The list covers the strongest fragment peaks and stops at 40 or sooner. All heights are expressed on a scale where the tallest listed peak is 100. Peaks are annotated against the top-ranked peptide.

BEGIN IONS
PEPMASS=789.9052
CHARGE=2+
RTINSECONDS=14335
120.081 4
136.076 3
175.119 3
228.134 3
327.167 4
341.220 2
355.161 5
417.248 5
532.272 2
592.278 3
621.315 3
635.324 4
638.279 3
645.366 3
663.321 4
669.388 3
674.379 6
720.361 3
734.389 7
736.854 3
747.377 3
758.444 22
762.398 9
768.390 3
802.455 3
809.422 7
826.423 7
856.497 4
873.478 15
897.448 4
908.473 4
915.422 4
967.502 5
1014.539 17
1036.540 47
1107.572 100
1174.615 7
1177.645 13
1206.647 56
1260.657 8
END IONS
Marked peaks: Y immonium 136.076; y1 175.119; b4-H2O 355.161; y3 417.248; y4 532.272; y5 645.366; y6 758.444; y7 873.478; y8 1036.540; y9 1107.572; y10 1206.647
Likeliest peptide: EGSVVAYDLLDELR - near certain, 99%
Modified residues: none
Molecular formula: C69H111N17O25
Precursor mass error: +1.4 ppm
Explained intensity: 64%
Protein's organism: Toxoplasma gondii

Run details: The study's record names Homo sapiens and Toxoplasma gondii RH. Sample conditions: strain: RH AP2XII-1 mAID / AP2XI-2 mAID; material: infected human foreskin fibroblast cells; genotype: AP2XII-1 and AP2XI-2 conditional double knockdown (auxin-inducible degron); treatment: indole-3-acetic acid (AP2 depletion); time: 48 h; medium: DMEM with 10% fetal bovine serum. Digestion: trypsin. Mass spectrometer: Q Exactive HF.